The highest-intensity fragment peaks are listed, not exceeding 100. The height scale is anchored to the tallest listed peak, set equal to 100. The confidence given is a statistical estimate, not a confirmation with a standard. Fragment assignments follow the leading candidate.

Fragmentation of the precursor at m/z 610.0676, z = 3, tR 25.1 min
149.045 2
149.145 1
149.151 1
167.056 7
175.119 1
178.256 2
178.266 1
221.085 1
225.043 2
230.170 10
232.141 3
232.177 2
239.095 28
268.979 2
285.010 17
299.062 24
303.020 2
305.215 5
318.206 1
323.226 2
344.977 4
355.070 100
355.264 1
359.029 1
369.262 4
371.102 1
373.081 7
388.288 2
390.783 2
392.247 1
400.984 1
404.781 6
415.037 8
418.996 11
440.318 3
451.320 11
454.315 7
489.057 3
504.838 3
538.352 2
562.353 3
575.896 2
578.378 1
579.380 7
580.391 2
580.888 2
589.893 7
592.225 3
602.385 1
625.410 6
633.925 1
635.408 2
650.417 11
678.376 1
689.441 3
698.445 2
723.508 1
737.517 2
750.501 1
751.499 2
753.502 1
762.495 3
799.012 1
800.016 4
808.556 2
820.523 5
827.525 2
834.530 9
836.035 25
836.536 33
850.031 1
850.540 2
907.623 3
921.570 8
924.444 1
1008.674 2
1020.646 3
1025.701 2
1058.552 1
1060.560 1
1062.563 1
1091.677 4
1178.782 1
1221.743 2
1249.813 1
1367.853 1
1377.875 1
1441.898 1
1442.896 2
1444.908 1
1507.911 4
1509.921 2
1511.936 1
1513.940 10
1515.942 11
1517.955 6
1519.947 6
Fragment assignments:
451.32  y1
579.38  y2
650.42  y3
820.52  y4
921.57  y5
1020.65  y6
1091.68  y7
737.52  b1
369.26  b1(2+)
808.56  b2
404.78  b2(2+)
907.62  b3
454.32  b3(2+)
1008.67  b4
504.84  b4(2+)
1178.78  b5
589.89  b5(2+)
1249.81  b6
625.41  b6(2+)
1377.88  b7
689.44  b7(2+)
562.35  y2-NH3
580.89  b5-H2O(2+)
305.22  whole tag
Sequence: [TMTpro]-K[TMTpro]AVTK[Acetyl]AQK[TMTpro], probability 90%
Elemental formula: C64[13C]21H149N15[15N]6O21 | Monoisotopic mass: 1827.1764 Da | Precursor error: +2.5 ppm | Backbone bonds with an ion: 7 of 7 | Neutral mass: 1827.181 Da | Stretches of unproven order: none

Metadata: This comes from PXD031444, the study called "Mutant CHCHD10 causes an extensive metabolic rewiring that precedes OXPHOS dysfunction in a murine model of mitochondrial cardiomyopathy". The specimen is from Mus musculus. The sample: material: heart. Protein cleavage by trypsin. Instrument used: Orbitrap Fusion Lumos. Fragmentation used: HCD.